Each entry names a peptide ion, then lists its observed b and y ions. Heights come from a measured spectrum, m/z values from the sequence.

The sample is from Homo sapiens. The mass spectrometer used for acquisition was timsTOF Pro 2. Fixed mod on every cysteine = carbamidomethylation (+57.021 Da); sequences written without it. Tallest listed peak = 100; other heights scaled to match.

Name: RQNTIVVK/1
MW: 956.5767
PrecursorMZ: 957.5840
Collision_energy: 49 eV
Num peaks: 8
345.250 93 y3
458.334 11 y4
500.258 35 b4
559.381 85 y5
613.342 100 b5
673.424 92 y6
712.410 48 b6
811.478 77 b7

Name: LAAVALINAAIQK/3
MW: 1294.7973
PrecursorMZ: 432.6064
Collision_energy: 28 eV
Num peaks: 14
256.166 96 b3
355.234 45 b4
388.255 50 y3
426.271 52 b5
459.293 33 y4
471.293 7 y9^2
530.330 61 y5
539.355 100 b6
556.345 32 y11^2
591.864 7 y12^2
644.373 16 y6
652.439 86 b7
757.457 61 y7
870.541 53 y8

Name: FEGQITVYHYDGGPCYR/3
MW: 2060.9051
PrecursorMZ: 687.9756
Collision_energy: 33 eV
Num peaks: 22
277.118 48 b2
462.198 18 b4
538.264 24 b9^2
562.733 28 y9^2
575.282 13 b5
595.266 28 y4
644.264 40 y10^2
676.330 22 b6
693.798 37 y11^2
709.309 17 y6
744.322 52 y12^2
775.398 8 b7
800.864 35 y13^2
824.336 36 y7
864.894 3 y14^2
893.404 100 y15^2
938.462 25 b8
957.926 28 y16^2
987.399 17 y8
1124.458 17 y9
1287.521 11 y10
1487.637 14 y12

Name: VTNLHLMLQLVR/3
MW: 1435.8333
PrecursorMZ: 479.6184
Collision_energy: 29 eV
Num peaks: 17
274.187 40 y2
387.271 59 y3
505.302 100 y8^2
515.330 33 y4
561.844 55 y9^2
565.309 63 b5
582.334 25 b10^2
618.866 55 y10^2
628.414 37 y5
669.390 49 y11^2
678.393 64 b6
759.455 48 y6
809.434 29 b7
872.539 60 y7
922.518 34 b8
1009.598 96 y8
1163.661 27 b10